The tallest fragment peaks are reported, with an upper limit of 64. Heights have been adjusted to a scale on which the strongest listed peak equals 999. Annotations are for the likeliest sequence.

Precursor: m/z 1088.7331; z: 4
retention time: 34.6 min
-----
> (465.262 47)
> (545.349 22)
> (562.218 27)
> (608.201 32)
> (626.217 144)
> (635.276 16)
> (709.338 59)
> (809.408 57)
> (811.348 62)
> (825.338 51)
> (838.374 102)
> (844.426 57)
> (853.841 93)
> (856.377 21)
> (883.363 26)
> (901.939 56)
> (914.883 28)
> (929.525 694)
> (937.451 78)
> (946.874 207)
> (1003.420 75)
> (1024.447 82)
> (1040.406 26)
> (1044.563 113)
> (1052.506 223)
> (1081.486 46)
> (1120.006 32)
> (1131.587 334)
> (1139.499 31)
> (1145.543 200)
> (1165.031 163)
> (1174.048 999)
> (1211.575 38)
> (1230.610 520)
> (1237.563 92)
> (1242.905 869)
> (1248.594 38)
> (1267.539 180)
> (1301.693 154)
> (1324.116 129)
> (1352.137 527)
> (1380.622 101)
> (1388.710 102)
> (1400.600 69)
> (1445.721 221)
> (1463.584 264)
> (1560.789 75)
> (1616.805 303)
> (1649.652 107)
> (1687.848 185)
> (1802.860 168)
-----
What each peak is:
* 465.26 = y7^2+
* 545.35 = y4
* 562.22 = b5-CH4SO
* 608.20 = b5-H2O
* 626.22 = b5
* 825.34 = b13^2+
* 844.43 = y16^2+
* 853.84 = b14^2+
* 901.94 = y17^2+
* 929.53 = y7
* 937.45 = y18^2+
* 946.87 = b16^2+
* 1003.42 = b17^2+
* 1044.56 = y8
* 1052.51 = y20^2+
* 1131.59 = y9
* 1145.54 = y22^2+
* 1165.03 = y23-H2O^2+
* 1174.05 = y23^2+
* 1242.91 = y35^3+
* 1301.69 = y11
* 1352.14 = y27^2+
* 1388.71 = y12
* 1445.72 = y13
* 1463.58 = b12
* 1616.81 = y15
* 1649.65 = b13
* 1687.85 = y16
* 1802.86 = y17
Peptide: FM(ox)ESDPPRNEDEWGGEIGGETEADAGNGSAVSDPTWELKR (prob. 90%)
Molecular formula: C183H271N51O71S; Monoisotopic mass: 4350.8884 Da; Bond coverage: 19 of 39; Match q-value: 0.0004; Taxon: Arabidopsis thaliana; Precursor neutral mass: 4350.903 Da; Order taken from the database: F1-D5, P6-E12, G15-E16, G19-E20, T21-E22, G26-N27, A30-V31, P34-W36, E37-R40

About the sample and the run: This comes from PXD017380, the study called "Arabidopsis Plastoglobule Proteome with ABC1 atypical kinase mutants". Sample origin: Arabidopsis thaliana. Thylakoids pelleted from leaf homogenate; plastoglobules released by sonication and floated on sucrose, lyophilized; SDS-PAGE, lanes cut into 7 or 9 slices, in-gel trypsin digestion; label-free nano-LC-MS/MS on Q Exactive. Experimental condition: strain: Col-0; time: 2.5 weeks growth; medium: soil, 16 hour photoperiod. Proteolysis: trypsin. Acquired on Q Exactive.